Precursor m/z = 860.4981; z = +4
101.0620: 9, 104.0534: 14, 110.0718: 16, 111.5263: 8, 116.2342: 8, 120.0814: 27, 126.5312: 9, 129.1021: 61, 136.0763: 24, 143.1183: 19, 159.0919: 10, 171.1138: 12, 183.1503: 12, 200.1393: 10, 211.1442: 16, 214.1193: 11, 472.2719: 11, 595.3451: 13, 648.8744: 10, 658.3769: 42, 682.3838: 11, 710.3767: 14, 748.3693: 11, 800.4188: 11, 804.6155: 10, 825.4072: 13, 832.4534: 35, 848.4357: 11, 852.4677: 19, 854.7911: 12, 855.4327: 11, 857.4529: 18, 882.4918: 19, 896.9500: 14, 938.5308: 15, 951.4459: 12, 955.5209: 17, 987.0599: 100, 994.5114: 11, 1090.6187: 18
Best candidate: GLPLERWLIAFGIPLVGEVVAKALADTHPDLK (90%)
Modifications: none
Molecular formula: C162H260N40O42
Calculated monoisotopic mass: 3437.9439 Da
Mass error: +5.6 ppm
Bond coverage: 9 of 31
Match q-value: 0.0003
Species: Akkermansia muciniphila
Observed mass: 3437.963 Da
What each peak is: 472.2719 = y4 | 710.3767 = y6 | 825.4072 = y7 | 832.4534 = y16++ | 938.5308 = y18++ | 987.0599 = y19++ | 658.3769 = y19+++ | 171.1138 = b2 | 852.4677 = b7 | 648.8744 = b11++ | 129.1021 = y1-H2O | 143.1183 = a2 | 183.1503 = int LP-CO | 200.1393 = int AK | 211.1442 = int LP | 595.3451 = int PLVGEV | 110.0718 = H immonium | 120.0814 = F immonium | 159.0919 = W immonium

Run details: The sample derives from Akkermansia muciniphila ATCC BAA-835. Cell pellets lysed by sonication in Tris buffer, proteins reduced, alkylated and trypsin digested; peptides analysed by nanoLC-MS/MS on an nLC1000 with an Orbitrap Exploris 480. The sample: strain: MucT (ATCC BAA-835); material: cells; medium: basal medium; treatment: vehicle control; time: 21 h. The peptides result from digestion with trypsin. How were the spectra acquired? On Orbitrap Exploris 480, using HCD.